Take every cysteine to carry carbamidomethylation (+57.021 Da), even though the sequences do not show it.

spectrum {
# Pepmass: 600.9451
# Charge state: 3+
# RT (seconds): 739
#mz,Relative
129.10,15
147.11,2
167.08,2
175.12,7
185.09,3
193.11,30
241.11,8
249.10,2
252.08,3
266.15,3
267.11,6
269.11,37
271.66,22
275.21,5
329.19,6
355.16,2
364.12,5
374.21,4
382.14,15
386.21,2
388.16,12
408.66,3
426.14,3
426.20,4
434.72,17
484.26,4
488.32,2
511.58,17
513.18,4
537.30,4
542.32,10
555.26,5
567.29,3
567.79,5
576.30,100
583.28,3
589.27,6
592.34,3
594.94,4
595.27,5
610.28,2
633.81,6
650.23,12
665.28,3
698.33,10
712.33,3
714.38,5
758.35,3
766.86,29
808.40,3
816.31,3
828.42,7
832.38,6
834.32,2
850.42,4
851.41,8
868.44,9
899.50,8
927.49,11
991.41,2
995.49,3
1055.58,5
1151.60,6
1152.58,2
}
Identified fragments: int PS-H2O = 167.08; y1+ = 175.12; int PS = 185.09; a2+ = 241.11; int HE-H2O = 249.10; int HE = 267.11; b2+ = 269.11; y5++ = 271.66; y3+ = 329.19; int HED-H2O = 364.12; int HED = 382.14; b3-H2O+ = 388.16; b7-H2O++ = 408.66; y8++ = 434.72; y9++ = 484.26; y14+++ = 511.58; int MHED = 513.18; y5+ = 542.32; y15+++ = 555.26; y11-H2O++ = 567.29; y11-NH3++ = 567.79; y11++ = 576.30; precursor-H2O+++ = 594.94; precursor-NH3+++ = 595.27; int PSVPND = 610.28; y12++ = 633.81; b5+ = 650.23; y13++ = 698.33; y14-NH3++ = 758.35; y14++ = 766.86; b7-H2O+ = 816.31; y15++ = 832.38; b7+ = 834.32; y8-H2O+ = 850.42; y8-NH3+ = 851.41; y8+ = 868.44; y11+ = 1151.60
Likeliest peptide: HMHEDPSVPNDGRPGR, probability 99%
Molecular formula: C73H113N27O25S | Precursor mass error: +0.7 ppm | Explained intensity: 74% | Cleavages seen: 10 of 15 | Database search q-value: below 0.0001 | Stretches of unproven order: P6-S7, P9-D11, G12-R13, P14-G15
Apparently also in the isolation window: LRSEIDNVKK (2+), giving y1+ = 147.11; y2+ = 275.21; y4+ = 488.32; b6+ = 714.38; b7+ = 828.42; b8+ = 927.49; b9+ = 1055.58

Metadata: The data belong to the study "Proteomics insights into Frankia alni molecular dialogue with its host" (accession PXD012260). Organism: Frankia alni ACN14a. Recorded for this sample: strain: ACN14a. Proteins were subjected to digestion with trypsin. The spectra were recorded on Q Exactive.